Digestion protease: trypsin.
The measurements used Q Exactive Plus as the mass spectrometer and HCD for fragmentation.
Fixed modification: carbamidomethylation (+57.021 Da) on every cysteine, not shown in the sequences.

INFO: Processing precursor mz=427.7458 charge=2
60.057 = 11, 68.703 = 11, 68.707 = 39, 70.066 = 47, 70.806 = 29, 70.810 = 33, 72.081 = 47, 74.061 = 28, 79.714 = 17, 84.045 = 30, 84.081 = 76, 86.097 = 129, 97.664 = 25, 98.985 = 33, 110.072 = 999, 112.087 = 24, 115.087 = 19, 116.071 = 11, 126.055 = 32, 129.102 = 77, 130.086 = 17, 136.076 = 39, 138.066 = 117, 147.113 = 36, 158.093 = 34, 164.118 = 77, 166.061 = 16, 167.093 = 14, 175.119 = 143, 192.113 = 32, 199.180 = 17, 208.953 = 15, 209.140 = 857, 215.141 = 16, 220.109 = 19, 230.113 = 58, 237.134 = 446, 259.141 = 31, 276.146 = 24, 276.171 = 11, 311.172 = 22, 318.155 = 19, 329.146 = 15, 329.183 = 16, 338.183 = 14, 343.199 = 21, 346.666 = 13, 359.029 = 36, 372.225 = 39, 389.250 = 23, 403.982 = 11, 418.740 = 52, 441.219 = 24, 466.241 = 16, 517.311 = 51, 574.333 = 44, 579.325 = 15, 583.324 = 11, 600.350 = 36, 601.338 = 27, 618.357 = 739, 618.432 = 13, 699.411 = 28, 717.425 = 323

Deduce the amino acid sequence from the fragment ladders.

The neutral mass is 853.477 Da for the 2+ precursor at m/z 427.7458.

The y ions, taken from the C-terminus, build up from water plus a proton (19.018):
y1 175.119: +156.101 = R
y3 389.250: +214.131 = a gap that fits L/I + T (order open)
y4 517.311: +128.061 = Q
y5 618.357: +101.046 = T
y6 717.425: +99.068 = V
MH+ exceeds the last y ion by 137.06, corresponding to H

b ladder as read from the N-terminus, with a proton (1.007) as the base:
b2 237.134: +236.127 = a gap that fits H + V (order open)
b3 338.183: +101.049 = T
b4 466.241: +128.058 = Q
b5 579.325: +113.084 = L/I
Remaining mass between the last b ion and MH+ - H2O: 257.15 = a gap that fits E + K, or R + T (order open)

The complement of y 175.119 lies 101.05 from b 579.325: T

We match the spectrum to HVTQLTR, calculated mass 853.477 Da. Caveat: nothing in these steps tells L from I.

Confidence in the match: 0.99
Marked peaks:
* 110.072 = imm H
* 209.140 = a2
* 618.357 = y5
* 237.134 = b2
* 717.425 = y6
* 175.119 = y1
* 86.097 = imm L/I
* 230.113 = TQ internal
* 418.740 = prec-H2O 2+
* 517.311 = y4
* 72.081 = imm V
* 372.225 = y3-NH3
* 600.350 = y5-H2O
* 158.093 = y1-NH3
* 259.141 = y2-NH3
* 84.045 = imm Q-NH3
* 74.061 = imm T
* 699.411 = y6-H2O
* 112.087 = imm R-NH3
* 389.250 = y3
* 311.172 = VTQ-H2O internal
* 343.199 = TQL internal
* 329.183 = VTQ internal
* 466.241 = b4
* 215.141 = LT internal
* 579.325 = b5
* 338.183 = b3